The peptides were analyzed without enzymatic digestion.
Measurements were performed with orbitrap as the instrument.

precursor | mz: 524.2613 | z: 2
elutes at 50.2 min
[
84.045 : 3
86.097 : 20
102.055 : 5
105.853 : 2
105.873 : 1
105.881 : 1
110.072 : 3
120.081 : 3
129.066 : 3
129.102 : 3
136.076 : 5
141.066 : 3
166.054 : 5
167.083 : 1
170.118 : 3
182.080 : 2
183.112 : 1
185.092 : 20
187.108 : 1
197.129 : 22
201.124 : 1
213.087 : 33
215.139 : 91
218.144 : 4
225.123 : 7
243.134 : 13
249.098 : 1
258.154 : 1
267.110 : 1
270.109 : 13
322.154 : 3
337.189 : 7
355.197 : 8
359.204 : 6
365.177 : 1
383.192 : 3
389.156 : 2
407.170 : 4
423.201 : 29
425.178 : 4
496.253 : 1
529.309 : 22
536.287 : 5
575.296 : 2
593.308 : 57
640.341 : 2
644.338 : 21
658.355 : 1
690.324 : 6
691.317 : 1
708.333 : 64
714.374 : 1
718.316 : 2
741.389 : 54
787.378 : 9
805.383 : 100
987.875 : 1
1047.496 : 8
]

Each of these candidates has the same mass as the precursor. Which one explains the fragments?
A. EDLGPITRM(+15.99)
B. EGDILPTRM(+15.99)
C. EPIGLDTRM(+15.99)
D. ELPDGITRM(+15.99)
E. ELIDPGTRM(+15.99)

D fits best. The number of matched b and y ions is 4 for A, 3 for B, 4 for C, 8 for D and 5 for E.

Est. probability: 99%
Peaks accounted for: 84.045: immonium E-H2O; 86.097: immonium L/I; 102.055: a_1; 166.054: y_1; 185.092: PD-CO internal; 213.087: PD internal; 215.139: a_2; 225.123: b_2-H2O; 243.134: b_2; 258.154: y_2-CH4SO; 270.109: PDG internal; 322.154: y_2; 359.204: y_3-CH4SO; 383.192: LPDG internal; 423.201: y_3; 529.309: y_5-CH4SO; 536.287: y_4; 575.296: y_5-H2O; 593.308: y_5; 640.341: PDGITR internal; 644.338: y_6-CH4SO; 690.324: y_6-H2O; 691.317: y_6-NH3; 708.333: y_6; 741.389: y_7-CH4SO; 787.378: y_7-H2O; 805.383: y_7